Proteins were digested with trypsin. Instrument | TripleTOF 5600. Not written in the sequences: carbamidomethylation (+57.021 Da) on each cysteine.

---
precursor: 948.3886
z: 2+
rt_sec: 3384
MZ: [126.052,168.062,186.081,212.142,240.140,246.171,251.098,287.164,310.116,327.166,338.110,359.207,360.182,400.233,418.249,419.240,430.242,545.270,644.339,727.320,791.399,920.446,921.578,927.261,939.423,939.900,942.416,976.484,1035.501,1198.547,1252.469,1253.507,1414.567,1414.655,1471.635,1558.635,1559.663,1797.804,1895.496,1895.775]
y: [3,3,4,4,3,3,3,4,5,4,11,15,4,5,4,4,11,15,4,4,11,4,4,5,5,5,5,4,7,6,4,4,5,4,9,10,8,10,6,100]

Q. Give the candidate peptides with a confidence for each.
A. {"S(+79.97)GISGSEYDEFVDAPSR": "90%", "SGIS(+79.97)GSEYDEFVDAPSR": "5%"}
Too few site-determining ions to place the modification firmly.

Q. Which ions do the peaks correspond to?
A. precursor = 1895.775, y3 = 359.207, y5 = 545.270, b3 = 338.110, y4 = 430.242, y7 = 791.399, y14 = 1558.635, y13 = 1471.635, y10 = 1198.547, a3 = 310.116, y8 = 920.446, b4-H3PO4 = 327.166, y6 = 644.339, y13-H2O^2 = 727.320, b12-H3PO4 = 1253.507